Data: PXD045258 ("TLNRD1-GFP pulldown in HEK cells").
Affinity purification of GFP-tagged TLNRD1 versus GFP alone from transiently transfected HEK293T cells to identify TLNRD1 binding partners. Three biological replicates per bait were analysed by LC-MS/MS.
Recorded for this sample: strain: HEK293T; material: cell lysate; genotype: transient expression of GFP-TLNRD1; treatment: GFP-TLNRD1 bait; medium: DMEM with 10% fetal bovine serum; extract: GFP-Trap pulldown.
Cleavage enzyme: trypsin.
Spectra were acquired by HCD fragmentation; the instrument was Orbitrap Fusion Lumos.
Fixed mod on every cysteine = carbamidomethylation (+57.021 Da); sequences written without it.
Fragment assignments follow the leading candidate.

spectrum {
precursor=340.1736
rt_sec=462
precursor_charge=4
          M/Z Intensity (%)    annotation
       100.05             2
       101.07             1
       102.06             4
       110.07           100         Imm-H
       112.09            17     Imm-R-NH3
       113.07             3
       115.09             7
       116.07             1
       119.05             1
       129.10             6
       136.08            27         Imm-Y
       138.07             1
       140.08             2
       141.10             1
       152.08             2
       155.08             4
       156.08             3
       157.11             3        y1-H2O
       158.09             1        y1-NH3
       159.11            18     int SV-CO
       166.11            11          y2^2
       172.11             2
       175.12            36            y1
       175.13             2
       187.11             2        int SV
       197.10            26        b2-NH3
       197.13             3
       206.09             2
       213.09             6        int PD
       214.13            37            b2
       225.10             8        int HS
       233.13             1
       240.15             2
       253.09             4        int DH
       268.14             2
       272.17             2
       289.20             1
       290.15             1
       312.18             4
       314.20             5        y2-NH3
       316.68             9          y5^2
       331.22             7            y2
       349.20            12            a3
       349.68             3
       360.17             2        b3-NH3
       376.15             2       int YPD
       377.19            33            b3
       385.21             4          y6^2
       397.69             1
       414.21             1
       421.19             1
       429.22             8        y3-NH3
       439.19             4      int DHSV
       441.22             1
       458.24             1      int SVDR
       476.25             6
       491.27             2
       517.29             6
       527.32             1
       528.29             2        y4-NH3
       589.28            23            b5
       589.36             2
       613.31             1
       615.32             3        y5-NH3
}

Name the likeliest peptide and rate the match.
GRYPDHSVDRR
Probability correct: 99%